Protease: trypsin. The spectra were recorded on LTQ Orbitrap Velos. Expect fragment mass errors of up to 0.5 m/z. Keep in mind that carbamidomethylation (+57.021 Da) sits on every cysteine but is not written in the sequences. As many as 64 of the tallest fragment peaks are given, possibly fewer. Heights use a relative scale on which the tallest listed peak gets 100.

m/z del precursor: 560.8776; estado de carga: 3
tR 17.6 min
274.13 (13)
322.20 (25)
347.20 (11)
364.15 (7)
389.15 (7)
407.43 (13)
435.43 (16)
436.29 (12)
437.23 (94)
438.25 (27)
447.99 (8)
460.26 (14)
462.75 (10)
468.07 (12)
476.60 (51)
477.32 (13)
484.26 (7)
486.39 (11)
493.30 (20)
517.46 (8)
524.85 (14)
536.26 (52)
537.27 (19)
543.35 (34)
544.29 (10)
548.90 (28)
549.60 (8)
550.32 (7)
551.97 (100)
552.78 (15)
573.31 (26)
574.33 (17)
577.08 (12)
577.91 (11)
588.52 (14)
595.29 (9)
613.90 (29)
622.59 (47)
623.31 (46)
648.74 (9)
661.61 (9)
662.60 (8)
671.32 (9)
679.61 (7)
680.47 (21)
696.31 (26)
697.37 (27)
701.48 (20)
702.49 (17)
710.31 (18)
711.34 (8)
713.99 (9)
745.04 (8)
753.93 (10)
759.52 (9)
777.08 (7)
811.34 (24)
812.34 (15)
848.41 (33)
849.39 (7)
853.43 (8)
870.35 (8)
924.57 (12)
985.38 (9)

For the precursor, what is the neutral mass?
M = (m/z − 1.00728) × 3 = 1679.611 Da.

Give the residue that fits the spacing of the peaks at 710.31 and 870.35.
The peaks are 160.04 apart, matching cysteine (C) with carbamidomethylation with residue mass 160.03.

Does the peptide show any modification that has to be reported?
Modifications to report: none.

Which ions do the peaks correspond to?
* 322.20 = y2 +FR
* 437.23 = y3 +D
* 536.26 = y4 +V
* 696.31 = y5 +C
* 811.34 = y6 +D
* 486.39 = y7(2+) +C
* 595.29 = b4
* 710.31 = b5 +D
* 870.35 = b6 +C
* 985.38 = b7 +D
* 493.30 = b7(2+)
* 573.31 = b8(2+) +C
* 622.59 = b9(2+) +V
* 680.47 = b10(2+) +D
* 484.26 = b7-H2O(2+)
* 613.90 = b9-H2O(2+)
* 753.93 = b11(2+) or y11-H2O(2+)
* 438.25 = y3+i
* 537.27 = y4+i
* 711.34 = b5+i
* 812.34 = y6+i

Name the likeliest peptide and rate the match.
- RYDCDCDCVDFR (99%)

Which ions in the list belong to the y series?
y2, y3, y4, y5, y6 and y7.